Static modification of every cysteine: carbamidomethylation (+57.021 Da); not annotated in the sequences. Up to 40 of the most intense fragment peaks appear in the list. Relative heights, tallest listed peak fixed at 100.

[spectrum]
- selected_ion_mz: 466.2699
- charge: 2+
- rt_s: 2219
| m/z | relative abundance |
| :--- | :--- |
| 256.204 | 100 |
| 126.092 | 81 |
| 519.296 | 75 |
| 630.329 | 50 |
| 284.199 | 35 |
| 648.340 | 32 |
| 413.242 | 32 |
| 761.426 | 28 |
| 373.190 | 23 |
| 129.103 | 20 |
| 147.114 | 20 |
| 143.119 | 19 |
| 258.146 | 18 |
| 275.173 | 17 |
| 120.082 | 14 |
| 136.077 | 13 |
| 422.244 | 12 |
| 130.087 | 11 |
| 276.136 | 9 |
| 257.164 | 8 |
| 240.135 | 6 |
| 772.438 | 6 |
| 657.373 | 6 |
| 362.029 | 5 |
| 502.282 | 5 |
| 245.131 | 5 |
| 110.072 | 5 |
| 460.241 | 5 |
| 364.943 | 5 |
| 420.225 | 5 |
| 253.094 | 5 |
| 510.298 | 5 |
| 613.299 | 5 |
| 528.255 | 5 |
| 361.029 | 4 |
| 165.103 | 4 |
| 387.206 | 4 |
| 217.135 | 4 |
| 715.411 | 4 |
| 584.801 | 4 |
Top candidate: [Acetyl]-KLEPFQK
How sure: 0.99
Molecular formula: C44H70N10O12
Mass error: +8.3 ppm
Intensity explained: 75%
Cleavages seen: 6 of 6
Protein match: Zinc finger protein 483 (ZNF483, Q8TF39)
Organism: Homo sapiens
Order not shown by the fragments: none
Fragment annotation: 120.08: immonium F | 129.10: y1-18 | 130.09: y1-17 | 143.12: a1 | 147.11: y1 | 217.14: int(PF-28) | 245.13: int(PF) | 256.20: a2 | 257.16: y2-18 | 258.15: y2-17 | 275.17: y2 | 276.14: int(FQ) | 284.20: b2 | 373.19: int(PFQ) | 413.24: b3 | 422.24: y3 | 510.30: b4 | 519.30: y4 | 630.33: y5-18 | 648.34: y5 | 761.43: y6

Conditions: Sample: Homo sapiens. Digestion protease: trypsin. These are HCD spectra.